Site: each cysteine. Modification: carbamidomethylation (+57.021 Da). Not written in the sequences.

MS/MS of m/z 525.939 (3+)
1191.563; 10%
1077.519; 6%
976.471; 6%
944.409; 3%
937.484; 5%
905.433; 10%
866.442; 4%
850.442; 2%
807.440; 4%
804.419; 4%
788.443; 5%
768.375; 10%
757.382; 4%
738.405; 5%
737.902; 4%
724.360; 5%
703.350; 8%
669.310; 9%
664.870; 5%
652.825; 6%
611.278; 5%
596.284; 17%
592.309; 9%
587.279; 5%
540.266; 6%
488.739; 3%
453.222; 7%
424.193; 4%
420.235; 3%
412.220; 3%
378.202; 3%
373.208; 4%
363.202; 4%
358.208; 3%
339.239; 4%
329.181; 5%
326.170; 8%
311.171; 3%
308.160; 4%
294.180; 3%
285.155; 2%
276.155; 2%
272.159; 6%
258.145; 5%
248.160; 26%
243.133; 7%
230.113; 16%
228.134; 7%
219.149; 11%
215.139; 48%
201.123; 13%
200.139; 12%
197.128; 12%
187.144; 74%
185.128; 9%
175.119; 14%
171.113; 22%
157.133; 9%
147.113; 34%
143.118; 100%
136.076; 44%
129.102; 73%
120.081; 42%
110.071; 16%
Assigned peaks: 110.071 -> immonium H, 129.102 -> y1-H2O, 136.076 -> immonium Y, 143.118 -> a2, 147.113 -> y1, 171.113 -> b2, 187.144 -> IT-CO internal, 197.128 -> IT-H2O internal, 200.139 -> IN-CO internal, 215.139 -> IT internal, 228.134 -> IN internal, 248.160 -> y2, 272.159 -> b3, 311.171 -> TIN-H2O internal, 329.181 -> TIN internal, 424.193 -> NTAH internal, 453.222 -> y7++, 488.739 -> y8++, 540.266 -> y4, 587.279 -> y10-H2O++, 596.284 -> y10++, 652.825 -> y11++, 669.310 -> y5, 703.350 -> y12++, 768.375 -> y6, 905.433 -> y7, 976.471 -> y8, 1077.519 -> y9, 1191.563 -> y10
Shortlist:
  GITINTAHVEYETK [0.99]
Modifications: none
Chemical formula: C69H110N18O24
Explained intensity: 72%
Cleavages seen: 11 of 13
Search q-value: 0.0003

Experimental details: Protease for the digest: trypsin. The peptides were measured on Q Exactive HF.